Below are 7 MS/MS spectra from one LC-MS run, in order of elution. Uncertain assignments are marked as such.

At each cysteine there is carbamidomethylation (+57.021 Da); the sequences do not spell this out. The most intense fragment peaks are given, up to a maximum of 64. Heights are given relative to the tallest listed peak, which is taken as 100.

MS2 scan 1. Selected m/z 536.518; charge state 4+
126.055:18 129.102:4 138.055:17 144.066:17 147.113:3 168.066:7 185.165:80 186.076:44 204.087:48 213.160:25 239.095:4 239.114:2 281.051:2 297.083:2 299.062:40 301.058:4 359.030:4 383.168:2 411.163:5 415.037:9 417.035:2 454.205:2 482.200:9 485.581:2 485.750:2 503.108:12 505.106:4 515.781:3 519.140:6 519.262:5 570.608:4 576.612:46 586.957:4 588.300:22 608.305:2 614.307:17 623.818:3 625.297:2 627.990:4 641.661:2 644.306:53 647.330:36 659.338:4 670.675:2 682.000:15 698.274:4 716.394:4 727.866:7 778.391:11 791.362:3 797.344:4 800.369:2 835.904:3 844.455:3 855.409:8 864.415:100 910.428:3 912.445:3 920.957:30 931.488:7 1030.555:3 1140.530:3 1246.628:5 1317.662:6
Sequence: VIGDTHASEVSQKPNTEK with O-linked sugar of composition HexNAc1 (+203.079 Da) (unlocalised) (fairly confident, 90%)
Observed mass: 2142.043 Da
Annotation: y1 147.113, y5 588.300, y6 716.394, y7 844.455, y8 931.488, y9 1030.555, y9^2 515.781, y11 1246.628, y11^2 623.818, y12 1317.662, y12^2 659.338, y13^2 727.866, y13^3 485.581, y14^2 778.391, y14^3 519.262, y15^2 835.904, y16^2 864.415, y16^3 576.612, y17^2 920.957, y17^3 614.307, b2 213.160, b9 910.428, y1-H2O 129.102, y16-H2O^2 855.409, y17-NH3^2 912.445, a2 185.165, oxonium HexNAc fragment 138.055, oxonium HexNAc fragment 144.066, oxonium HexNAc-2H2O 168.066, oxonium HexNAc-H2O 186.076, oxonium HexNAc 204.087, Y0^4 485.750, Y0^3 647.330, internal TH 239.114, internal GDTH 411.163

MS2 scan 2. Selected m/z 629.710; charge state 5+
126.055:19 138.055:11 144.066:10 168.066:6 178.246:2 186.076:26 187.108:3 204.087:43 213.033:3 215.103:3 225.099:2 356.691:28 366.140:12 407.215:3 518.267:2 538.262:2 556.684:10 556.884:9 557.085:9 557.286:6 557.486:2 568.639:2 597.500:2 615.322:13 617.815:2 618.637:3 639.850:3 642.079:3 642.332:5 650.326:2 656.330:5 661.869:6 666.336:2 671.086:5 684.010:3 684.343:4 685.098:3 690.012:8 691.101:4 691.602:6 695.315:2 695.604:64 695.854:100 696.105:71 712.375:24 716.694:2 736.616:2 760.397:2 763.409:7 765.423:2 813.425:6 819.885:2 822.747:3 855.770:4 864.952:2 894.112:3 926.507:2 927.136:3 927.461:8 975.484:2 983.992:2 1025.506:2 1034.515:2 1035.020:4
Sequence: VDVSHHSTVDSSHLHSKITPPSQQR, carrying O-linked sugar of composition HexNAc1Hex1 (+365.132 Da) at an undetermined site (fairly confident, 90%)
Observed mass: 3143.514 Da
Annotation: y4 518.267, y5 615.322, y6 712.375, y6^2 356.691, y7 813.425, y7^2 407.215, y8 926.507, y11^2 639.850, y22^3 822.747, y23^3 855.770, y24^3 894.112, b2 215.103, b5 538.262, b15^2 819.885, b17^3 618.637, b18^2 983.992, b18^3 656.330, b19^2 1034.515, b19^3 690.012, b18-NH3^2 975.484, b19-H2O^2 1025.506, a2 187.108, oxonium HexNAc fragment 138.055, oxonium HexNAc fragment 144.066, oxonium HexNAc-2H2O 168.066, oxonium HexNAc-H2O 186.076, oxonium HexNAc 204.087, oxonium HexHexNAc 366.140, Y0^5 556.684, Y0^4 695.604, Y0^3 927.136, internal SH 225.099, Y0^5 iso1 556.884, Y0^5 iso2 557.085, Y0^5 iso3 557.286, Y0^4 iso1 695.854, Y0^4 iso2 696.105, b19^2 iso1 1035.020

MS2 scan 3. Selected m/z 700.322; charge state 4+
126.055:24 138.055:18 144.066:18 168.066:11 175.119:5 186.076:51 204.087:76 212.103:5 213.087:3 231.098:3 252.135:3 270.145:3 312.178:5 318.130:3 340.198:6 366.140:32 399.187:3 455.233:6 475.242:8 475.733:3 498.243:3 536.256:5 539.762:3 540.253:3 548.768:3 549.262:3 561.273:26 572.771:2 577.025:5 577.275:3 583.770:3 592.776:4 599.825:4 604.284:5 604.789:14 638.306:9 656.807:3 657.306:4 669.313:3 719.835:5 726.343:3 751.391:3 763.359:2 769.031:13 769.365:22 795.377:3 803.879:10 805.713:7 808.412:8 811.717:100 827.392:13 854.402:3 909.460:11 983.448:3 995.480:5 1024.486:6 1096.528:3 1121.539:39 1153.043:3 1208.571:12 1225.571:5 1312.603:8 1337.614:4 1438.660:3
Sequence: GAPNKEETPATESPDTGLYYHR + O-linked sugar of composition HexNAc1Hex1 (+365.132 Da) (site open) (fairly confident, 90%)
Observed mass: 2797.259 Da
Annotation: y1 175.119, y2 312.178, y3 475.242, y4 638.306, y5 751.391, y6 808.412, y6^3 270.145, y7 909.460, y7^2 455.233, y8 1024.486, y9 1121.539, y9^2 561.273, y10 1208.571, y10^2 604.789, y11 1337.614, y11^2 669.313, y12 1438.660, y12^2 719.835, y14^2 803.879, y14^3 536.256, y15^2 854.402, y17^2 983.448, y20^2 1153.043, y20^3 769.031, y20^4 577.025, b7 726.343, b8 827.392, b10 995.480, b10^2 498.243, b11 1096.528, b11^2 548.768, b12 1225.571, b13 1312.603, b13^2 656.807, b11-H2O^2 539.762, b11-NH3^2 540.253, b12-H2O^2 604.284, oxonium HexNAc fragment 138.055, oxonium HexNAc fragment 144.066, oxonium HexNAc-2H2O 168.066, oxonium HexNAc-H2O 186.076, oxonium HexNAc 204.087, oxonium HexHexNAc 366.140, Y0^3 811.717, internal PN 212.103, internal PD 213.087, internal ET 231.098, internal TES 318.130, internal PNK 340.198, internal ETPA 399.187, internal LYYH 577.275, b13^2 iso1 657.306, y20^3 iso1 769.365

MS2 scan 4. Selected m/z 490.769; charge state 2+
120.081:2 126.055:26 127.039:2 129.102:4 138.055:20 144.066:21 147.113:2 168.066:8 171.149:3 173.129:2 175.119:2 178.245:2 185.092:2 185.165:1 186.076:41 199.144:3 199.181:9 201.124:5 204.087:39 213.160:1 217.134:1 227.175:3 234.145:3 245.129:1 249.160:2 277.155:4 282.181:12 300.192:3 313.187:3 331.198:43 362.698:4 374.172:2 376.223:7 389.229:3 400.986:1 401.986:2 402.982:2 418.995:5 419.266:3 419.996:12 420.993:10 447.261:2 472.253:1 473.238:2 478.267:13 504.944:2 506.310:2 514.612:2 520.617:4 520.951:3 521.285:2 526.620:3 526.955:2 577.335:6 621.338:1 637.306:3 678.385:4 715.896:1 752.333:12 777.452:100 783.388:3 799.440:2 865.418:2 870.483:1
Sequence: VTVFPSK + O-linked sugar of composition HexNAc1 (+203.079 Da) (site open) (fairly confident, 90%)
Observed mass: 979.523 Da
Annotation: y1 147.113, y2 234.145, y3 331.198, y4 478.267, y5 577.335, y6 678.385, b2 201.124, b3 300.192, b4 447.261, y1-H2O 129.102, y3-H2O 313.187, b3-H2O 282.181, a2 173.129, a4 419.266, oxonium HexNAc fragment 138.055, oxonium HexNAc fragment 144.066, oxonium HexNAc-2H2O 168.066, oxonium HexNAc-H2O 186.076, oxonium HexNAc 204.087, Y0^2 389.229, Y0 777.452, internal PS 185.092, internal FP-CO 217.134, internal FP 245.129, imm F 120.081

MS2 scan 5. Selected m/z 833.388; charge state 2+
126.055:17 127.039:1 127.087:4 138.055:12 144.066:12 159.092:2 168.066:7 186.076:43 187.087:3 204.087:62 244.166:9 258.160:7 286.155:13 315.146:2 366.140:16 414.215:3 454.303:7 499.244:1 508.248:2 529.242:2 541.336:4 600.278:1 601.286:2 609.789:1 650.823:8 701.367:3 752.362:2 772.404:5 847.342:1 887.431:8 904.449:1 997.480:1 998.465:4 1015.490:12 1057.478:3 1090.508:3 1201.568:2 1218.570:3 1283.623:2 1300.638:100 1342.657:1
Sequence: VWQDACS[+365.1322]PLPK (fairly confident, 90%)
Calculated monoisotopic mass: 1664.7604 Da; Bonds covered: 8 of 10; Observed mass: 1664.761 Da; Order not shown by the fragments: P8-L9, P10-K11
Annotation: y2 244.166, y4 454.303, y5 541.336, y6 701.367, y7 772.404, y8 887.431, y9 1015.490, y9^2 508.248, y10 1201.568, y10^2 601.286, b2 286.155, b3 414.215, b4 529.242, b5 600.278, b7 847.342, b9 1057.478, y9-H2O 997.480, y9-NH3 998.465, y9-H2O^2 499.244, a2 258.160, oxonium HexNAc fragment 138.055, oxonium HexNAc fragment 144.066, oxonium HexNAc-2H2O 168.066, oxonium HexNAc-H2O 186.076, oxonium HexNAc 204.087, oxonium HexHexNAc 366.140, Y0^2 650.823, Y1^2 752.362, Y0 1300.638, internal WQ 315.146, imm W 159.092

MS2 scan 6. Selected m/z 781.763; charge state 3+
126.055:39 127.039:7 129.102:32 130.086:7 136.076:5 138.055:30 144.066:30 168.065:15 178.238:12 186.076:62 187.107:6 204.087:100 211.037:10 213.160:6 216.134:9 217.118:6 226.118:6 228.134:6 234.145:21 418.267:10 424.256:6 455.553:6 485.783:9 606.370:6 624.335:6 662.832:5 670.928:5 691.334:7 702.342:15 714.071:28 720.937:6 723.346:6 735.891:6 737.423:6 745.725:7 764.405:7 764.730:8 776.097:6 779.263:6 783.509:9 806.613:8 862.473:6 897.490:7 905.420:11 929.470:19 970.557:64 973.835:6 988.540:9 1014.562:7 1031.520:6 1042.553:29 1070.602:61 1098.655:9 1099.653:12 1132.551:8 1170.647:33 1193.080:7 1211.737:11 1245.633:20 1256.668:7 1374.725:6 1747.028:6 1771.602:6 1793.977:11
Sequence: none found
Observed mass: 2342.267 Da

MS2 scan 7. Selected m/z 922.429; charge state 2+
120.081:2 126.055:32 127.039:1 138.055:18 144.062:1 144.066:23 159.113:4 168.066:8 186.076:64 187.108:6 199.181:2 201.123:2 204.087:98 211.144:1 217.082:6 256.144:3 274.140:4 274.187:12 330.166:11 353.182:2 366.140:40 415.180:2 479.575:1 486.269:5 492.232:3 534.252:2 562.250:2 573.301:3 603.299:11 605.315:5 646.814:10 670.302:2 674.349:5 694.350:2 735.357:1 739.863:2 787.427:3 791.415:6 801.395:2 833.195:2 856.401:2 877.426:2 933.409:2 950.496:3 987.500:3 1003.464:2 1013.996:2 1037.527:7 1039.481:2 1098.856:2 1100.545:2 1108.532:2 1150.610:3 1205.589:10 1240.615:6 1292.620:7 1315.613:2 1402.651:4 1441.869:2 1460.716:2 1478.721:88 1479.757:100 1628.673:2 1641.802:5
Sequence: SVSPWMSVLSEEK with O-linked sugar of composition HexNAc1Hex1 (+365.132 Da) (unlocalised) (fairly confident, 90%)
Observed mass: 1842.843 Da
Annotation: y4 492.232, y5 605.315, y7 791.415, y9 1108.532, y10 1205.589, y10^2 603.299, y11 1292.620, y11^2 646.814, b2 187.108, b3 274.140, b9 987.500, b4-H2O 353.182, b6-H2O 670.302, b8-H2O 856.401, a2 159.113, oxonium HexNAc fragment 138.055, oxonium HexNAc fragment 144.066, oxonium HexNAc-2H2O 168.066, oxonium HexNAc-H2O 186.076, oxonium HexNAc 204.087, oxonium HexHexNAc 366.140, Y0^2 739.863, Y0 1478.721, internal LS 201.123, internal SE 217.082, internal LSE 330.166, internal PWM 415.180

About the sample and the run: Species: Homo sapiens. Human N/TERT-1 keratinocytes, used to build CRISPR/Cas9-engineered organotypic skin tissues, were profiled for O-GalNAc glycoproteome. Digests were desialylated, enriched by Jacalin lectin weak affinity chromatography and fractionated at high pH before ETD/HCD analysis. Cell lysis in RapiGest, reduction/alkylation, trypsin/chymotrypsin/Glu-C digestion, C18 cleanup, neuraminidase, Jacalin LWAC enrichment of O-GalNAc glycopeptides, high-pH reversed-phase fractionation; Orbitrap Fusion Lumos with ETD/HCD. Recorded for this sample: run type: fraction series; strain: N/TERT-1 keratinocytes; material: cells; medium: Keratinocyte Serum-free Medium; extract: Jacalin LWAC O-GalNAc glycopeptide enrichment after neuraminidase; fraction: high pH fraction 3. For digestion, trypsin was used. Which instrument? Orbitrap Fusion Lumos.